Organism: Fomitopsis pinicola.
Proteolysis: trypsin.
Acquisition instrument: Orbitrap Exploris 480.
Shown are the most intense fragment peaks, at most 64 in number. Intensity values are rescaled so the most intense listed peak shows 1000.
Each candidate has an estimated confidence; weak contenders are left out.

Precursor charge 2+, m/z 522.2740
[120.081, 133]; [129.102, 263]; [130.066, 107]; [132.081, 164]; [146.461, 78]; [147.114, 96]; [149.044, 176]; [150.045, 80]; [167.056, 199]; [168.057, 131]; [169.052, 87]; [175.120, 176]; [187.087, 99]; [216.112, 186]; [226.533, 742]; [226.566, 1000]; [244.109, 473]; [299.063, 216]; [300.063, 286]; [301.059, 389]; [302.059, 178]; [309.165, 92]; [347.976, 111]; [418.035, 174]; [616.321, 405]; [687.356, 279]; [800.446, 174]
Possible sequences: {"GWIAPWTGR": "confident"}
Modified residues: none | Molecular formula: C50H70N14O11 | Calculated monoisotopic mass: 1042.5348 Da | Error: -1.3 ppm | Bonds covered: 4 of 8 | Precursor neutral mass: 1042.533 Da
Fragment matches: y1 = 175.120 | a2 = 216.112 | b2 = 244.109 | y5 = 616.321 | y6 = 687.356 | y7 = 800.446